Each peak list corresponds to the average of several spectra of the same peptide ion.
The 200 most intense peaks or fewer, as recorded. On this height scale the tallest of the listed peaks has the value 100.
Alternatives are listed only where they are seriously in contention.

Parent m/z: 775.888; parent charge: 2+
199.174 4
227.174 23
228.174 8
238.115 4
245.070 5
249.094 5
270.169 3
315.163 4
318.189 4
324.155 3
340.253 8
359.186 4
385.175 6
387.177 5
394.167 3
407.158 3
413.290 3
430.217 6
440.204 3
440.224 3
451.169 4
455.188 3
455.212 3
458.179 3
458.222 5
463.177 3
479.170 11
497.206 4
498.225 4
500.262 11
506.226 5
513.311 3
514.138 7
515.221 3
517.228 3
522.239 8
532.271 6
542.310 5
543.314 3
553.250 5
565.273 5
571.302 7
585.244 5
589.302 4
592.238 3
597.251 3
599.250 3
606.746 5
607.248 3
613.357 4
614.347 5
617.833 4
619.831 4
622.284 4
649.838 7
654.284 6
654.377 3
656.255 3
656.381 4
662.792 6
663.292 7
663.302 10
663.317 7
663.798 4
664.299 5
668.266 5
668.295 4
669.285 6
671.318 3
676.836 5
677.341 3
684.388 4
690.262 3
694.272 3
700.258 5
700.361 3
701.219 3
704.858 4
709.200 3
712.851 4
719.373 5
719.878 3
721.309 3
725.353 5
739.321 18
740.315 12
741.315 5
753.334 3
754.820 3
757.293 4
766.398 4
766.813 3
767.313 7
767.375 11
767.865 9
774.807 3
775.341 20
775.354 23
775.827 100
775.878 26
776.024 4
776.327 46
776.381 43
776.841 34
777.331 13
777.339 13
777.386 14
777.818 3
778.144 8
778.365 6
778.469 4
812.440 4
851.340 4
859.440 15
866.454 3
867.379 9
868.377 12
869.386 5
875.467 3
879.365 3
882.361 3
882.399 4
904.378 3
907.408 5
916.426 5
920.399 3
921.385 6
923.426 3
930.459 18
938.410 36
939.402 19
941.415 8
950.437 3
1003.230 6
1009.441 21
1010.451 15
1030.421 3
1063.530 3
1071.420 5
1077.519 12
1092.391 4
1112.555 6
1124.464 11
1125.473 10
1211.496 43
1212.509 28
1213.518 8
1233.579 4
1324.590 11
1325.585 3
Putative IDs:
- LLISDAAQADNYEK - 99%
Chemical formula: C67H107N17O25; Order not shown by the fragments: Y12-K14
Interpreted peaks: [(199.174, "a2"), (227.174, "b2"), (228.174, "b2 isotope"), (340.253, "b3"), (387.177, "int ISDA"), (407.158, "int NYE"), (542.310, "b5"), (543.314, "b5 isotope"), (553.250, "y4"), (597.251, "y11-H2O++"), (613.357, "b6"), (654.284, "y12-NH3++"), (656.381, "a7"), (662.792, "y12++"), (663.292, "y12++ isotope"), (663.798, "y12++ 2nd isotope"), (664.299, "y12++ 3rd isotope"), (668.295, "y5"), (684.388, "b7"), (721.309, "y6-H2O"), (739.321, "y6"), (740.315, "y6 isotope"), (741.315, "y6 2nd isotope"), (767.375, "parent-NH3++"), (767.865, "parent-NH3++ isotope"), (775.878, "parent++"), (776.381, "parent++ isotope"), (812.440, "b8"), (866.454, "b9-NH3"), (867.379, "y7"), (920.399, "y8-H2O"), (921.385, "y8-NH3"), (938.410, "y8"), (939.402, "y8 isotope"), (1009.441, "y9"), (1010.451, "y9 isotope"), (1112.555, "b11"), (1124.464, "y10"), (1125.473, "y10 isotope"), (1211.496, "y11"), (1212.509, "y11 isotope"), (1213.518, "y11 2nd isotope"), (1324.590, "y12"), (1325.585, "y12 isotope")]

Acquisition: The sample derives from Zea mays. Ions fragmented via CID.